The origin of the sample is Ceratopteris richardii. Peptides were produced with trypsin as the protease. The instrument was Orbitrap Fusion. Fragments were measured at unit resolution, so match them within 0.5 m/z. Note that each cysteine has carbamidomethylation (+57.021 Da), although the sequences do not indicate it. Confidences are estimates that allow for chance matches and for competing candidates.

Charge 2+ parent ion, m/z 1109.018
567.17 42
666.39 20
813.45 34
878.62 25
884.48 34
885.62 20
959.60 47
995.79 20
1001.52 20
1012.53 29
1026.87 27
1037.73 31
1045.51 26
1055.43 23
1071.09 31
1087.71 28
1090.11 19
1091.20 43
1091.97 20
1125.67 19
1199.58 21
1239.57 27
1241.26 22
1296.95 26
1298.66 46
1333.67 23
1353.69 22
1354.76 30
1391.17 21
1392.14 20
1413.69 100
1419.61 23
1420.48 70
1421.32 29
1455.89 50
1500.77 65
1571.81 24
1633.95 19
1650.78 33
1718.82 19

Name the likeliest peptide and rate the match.
AVEEGGSSFNNLQAFVSWM[Oxidation]K [99%]

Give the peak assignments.
y4 567.17
y5 666.39
y6 813.45
y7 884.48
y7 13C 885.62
y17^2+ 959.60
y8 1012.53
y9 1125.67
y10 1239.57
b13 1333.67
y11 1353.69
y12 1500.77
b16 1650.78

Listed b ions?
b13 and b16.

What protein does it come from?
Glycosyltransferase (KP509_25G075000, A0A8T2RUH3), residues 443 to 462; number of other genes with the same peptide: 1.

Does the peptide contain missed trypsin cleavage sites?
No missed sites.